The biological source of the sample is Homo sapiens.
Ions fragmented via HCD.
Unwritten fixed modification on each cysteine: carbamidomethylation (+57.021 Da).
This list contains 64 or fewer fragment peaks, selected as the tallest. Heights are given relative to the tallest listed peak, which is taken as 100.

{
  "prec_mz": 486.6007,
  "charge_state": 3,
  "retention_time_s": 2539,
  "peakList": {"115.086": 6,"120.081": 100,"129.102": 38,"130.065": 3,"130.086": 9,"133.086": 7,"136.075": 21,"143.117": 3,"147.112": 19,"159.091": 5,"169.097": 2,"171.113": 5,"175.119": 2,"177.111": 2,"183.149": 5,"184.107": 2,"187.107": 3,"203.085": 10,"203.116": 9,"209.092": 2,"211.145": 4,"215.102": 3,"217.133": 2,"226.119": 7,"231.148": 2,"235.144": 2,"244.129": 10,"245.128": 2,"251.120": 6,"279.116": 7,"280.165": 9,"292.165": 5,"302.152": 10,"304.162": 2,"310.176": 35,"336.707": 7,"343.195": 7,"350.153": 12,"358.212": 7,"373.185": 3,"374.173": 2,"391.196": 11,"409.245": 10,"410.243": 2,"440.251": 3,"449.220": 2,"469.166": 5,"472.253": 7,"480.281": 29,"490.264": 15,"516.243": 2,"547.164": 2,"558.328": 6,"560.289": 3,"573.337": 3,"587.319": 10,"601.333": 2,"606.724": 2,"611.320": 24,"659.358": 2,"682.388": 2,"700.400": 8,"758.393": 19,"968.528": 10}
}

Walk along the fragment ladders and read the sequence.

The uncharged mass of the precursor at m/z 486.6007 (3+) is 1456.780 Da.

Beginning at water plus a proton (19.018), read the y ions from the C-terminus:
y1 147.112: +128.094 = K
y2 310.176: +163.064 = Y
y3 409.245: +99.069 = V
y4 480.281: +71.036 = A
y5 611.320: +131.039 = M
y6 758.393: +147.073 = F
y8 968.528: +210.135 = a gap, perhaps L/I + P
From the last y ion to the intact peptide (MH+): 489.26 = an unresolved gap

b ladder from the N-terminus, baseline proton = 1.007:
b2 215.102: +214.095 = a gap, perhaps D + V
b3 343.195: +128.093 = K
b4 490.264: +147.069 = F
b5 587.319: +97.055 = P
b6 700.400: +113.081 = L/I

So far the sequence reads {214.095}KFPLFMAVYK, with masses in place of the unread parts. Each L may be isoleucine.

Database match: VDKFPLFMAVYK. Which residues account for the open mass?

VD accounts for the 214.095 gap (calc. 214.095).
Total: 1456.779 Da calculated, 1456.780 Da from the precursor.

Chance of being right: 99%
Marked peaks:
* 120.081 = imm(F)
* 129.102 = y(1)-H2O
* 310.176 = y(2)
* 480.281 = y(4)
* 611.320 = y(5)
* 136.075 = imm(Y)
* 758.393 = y(6)
* 147.112 = y(1)
* 490.264 = b(4)
* 350.153 = internal-FMA
* 391.196 = internal-DKF
* 203.085 = internal-MA
* 244.129 = internal-DK
* 587.319 = b(5)
* 302.152 = internal-MAV
* 968.528 = y(8)
* 409.245 = y(3)
* 130.086 = y(1)-NH3
* 700.400 = b(6)
* 279.116 = internal-FM
* 358.212 = internal-FPL
* 343.195 = b(3)
* 472.253 = b(4)-H2O
* 251.120 = internal-FM-CO
* 171.113 = internal-AV
* 292.165 = y(2)-H2O
* 183.149 = internal-PL-CO
* 211.145 = internal-PL
* 215.102 = b(2)
* 560.289 = internal-PLFMA
* 187.107 = a(2)
* 143.117 = internal-AV-CO
* 682.388 = b(6)-H2O
* 245.128 = internal-FP
* 449.220 = internal-FMAV
* 659.358 = internal-PLFMAV
* 217.133 = internal-FP-CO